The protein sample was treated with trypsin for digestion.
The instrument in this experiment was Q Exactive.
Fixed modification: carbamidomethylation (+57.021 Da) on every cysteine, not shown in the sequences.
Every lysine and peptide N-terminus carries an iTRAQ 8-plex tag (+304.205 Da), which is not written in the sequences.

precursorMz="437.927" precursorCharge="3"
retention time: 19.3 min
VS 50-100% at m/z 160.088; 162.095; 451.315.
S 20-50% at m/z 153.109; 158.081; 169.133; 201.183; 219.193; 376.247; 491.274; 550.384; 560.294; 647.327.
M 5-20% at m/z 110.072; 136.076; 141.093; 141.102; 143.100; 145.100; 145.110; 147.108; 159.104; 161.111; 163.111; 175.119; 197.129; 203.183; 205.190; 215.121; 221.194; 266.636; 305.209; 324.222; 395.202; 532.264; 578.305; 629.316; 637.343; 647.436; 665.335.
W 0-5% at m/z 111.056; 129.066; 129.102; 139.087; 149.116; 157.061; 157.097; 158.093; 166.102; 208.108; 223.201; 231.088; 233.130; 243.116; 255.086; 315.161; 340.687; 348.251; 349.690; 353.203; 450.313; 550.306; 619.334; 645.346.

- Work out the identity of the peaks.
  451.315 -> y1 +K | 550.384 -> y2 +V | 647.436 -> y3 +P | 324.222 -> y3++ | 376.247 -> b1 +A | 491.274 -> b2 +D | 578.305 -> b3 +S | 665.335 -> b4 +S | 560.294 -> b3-H2O | 647.327 -> b4-H2O | 348.251 -> a1 | 550.306 -> a3 | 637.343 -> a4 | 305.209 -> intact tag

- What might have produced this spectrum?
  ADSSPVK [99%]

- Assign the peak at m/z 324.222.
  The ion at m/z 324.222 is y3++, corresponding to the last 3 residues (PVK), charge 2+.

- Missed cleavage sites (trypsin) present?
  Missed sites: 0.

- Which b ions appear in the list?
  b1, b2, b3 and b4.